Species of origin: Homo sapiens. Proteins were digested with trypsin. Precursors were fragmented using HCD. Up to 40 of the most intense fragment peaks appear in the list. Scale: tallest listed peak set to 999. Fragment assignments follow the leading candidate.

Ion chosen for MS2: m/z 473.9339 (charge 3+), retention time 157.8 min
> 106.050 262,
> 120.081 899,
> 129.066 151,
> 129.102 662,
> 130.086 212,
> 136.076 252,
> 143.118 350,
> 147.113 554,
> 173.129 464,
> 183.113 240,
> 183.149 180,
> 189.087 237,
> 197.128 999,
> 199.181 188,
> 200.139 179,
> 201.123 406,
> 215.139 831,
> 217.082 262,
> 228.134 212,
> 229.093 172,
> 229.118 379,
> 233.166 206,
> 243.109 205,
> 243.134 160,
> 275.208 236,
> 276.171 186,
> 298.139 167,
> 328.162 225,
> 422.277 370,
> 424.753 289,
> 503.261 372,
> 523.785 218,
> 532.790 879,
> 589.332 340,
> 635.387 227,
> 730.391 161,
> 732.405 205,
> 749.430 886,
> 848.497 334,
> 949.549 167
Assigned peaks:
m/z 147.113: y1 +K
m/z 275.208: y2 +K
m/z 422.277: y3 +F
m/z 635.387: y5 +NV
m/z 749.430: y6 +N
m/z 848.497: y7 +V
m/z 424.753: y7 2+
m/z 949.549: y8 +T
m/z 532.790: y9 2+ +D
m/z 589.332: y10 2+ +L
m/z 243.134: b2 +EL
m/z 129.102: y1-H2O
m/z 130.086: y1-NH3
m/z 732.405: y6-NH3
m/z 523.785: y9-H2O 2+
m/z 215.139: a2
m/z 173.129: int(TV-CO)
m/z 183.113: int(TV-H2O)
m/z 189.087: int(DT-CO)
m/z 201.123: int(TV)
m/z 217.082: int(DT)
m/z 229.093: int(NN)
m/z 229.118: int(LD)
m/z 276.171: int(FK)
m/z 328.162: int(VNN)
m/z 120.081: F immonium
Hits:
1. ELLDTVNNVFKK (0.99)
Calculated monoisotopic mass: 1418.7769 Da
Mass error: +2.1 ppm
Matched intensity: 72%
Bond coverage: 9 of 11
Species: Homo sapiens
Neutral mass: 1418.780 Da